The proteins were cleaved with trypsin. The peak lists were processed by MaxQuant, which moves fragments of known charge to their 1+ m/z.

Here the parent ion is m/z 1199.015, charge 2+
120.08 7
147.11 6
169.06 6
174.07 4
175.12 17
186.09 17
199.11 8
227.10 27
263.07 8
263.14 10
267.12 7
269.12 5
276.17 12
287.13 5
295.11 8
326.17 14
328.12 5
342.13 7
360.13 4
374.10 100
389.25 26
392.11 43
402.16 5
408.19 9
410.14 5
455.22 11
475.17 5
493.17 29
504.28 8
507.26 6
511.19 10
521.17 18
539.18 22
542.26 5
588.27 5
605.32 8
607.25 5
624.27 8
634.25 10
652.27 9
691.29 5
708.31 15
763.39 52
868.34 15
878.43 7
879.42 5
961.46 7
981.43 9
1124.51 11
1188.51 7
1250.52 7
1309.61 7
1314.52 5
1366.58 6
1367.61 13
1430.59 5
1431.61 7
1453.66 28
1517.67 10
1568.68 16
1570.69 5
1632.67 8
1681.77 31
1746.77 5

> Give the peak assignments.
y1 +R (175.12); y2 +T (276.17); y3 +I (389.25); y4 +D (504.28); y5 +T (605.32); y7 +GT (763.39); y8 +D (878.43); y10 +YM[Oxidation] (1188.51); y14 (1517.67); y15 +D (1632.67); b3 +EDM[Oxidation] (392.11); b4 +F (539.18); b5 +I (652.27); y9-CH4SO (961.46); y12-CH4SO (1309.61); y14-CH4SO (1453.66); y15-CH4SO (1568.68); y16-CH4SO (1681.77); b3-CH4SO (328.12); b3-H2O (374.10); b4-H2O (521.17); b5-CH4SO (588.27); b5-H2O (634.25); a4 (511.19); a5 (624.27); internal-GQ (186.09); internal-DM[Oxidation] (263.07); internal-M[Oxidation]F-CO (267.12); internal-M[Oxidation]F (295.11); internal-M[Oxidation]FI (408.19); internal-DM[Oxidation]F (410.14); immonium F (120.08)

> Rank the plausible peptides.
EDM[Oxidation]FILDSGGQYM[Oxidation]DGTTDITR [firm, 99%]

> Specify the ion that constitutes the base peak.
It is b3-H2O at m/z 374.10: the first 3 residues (EDM), charge 1+ after loss of water.

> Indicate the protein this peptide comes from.
Xaa-Pro aminopeptidase ApepP (LOC118280984, A0A9R0EZF7, Spodoptera frugiperda), residues 484 to 504; number of other genes with the same peptide: 1.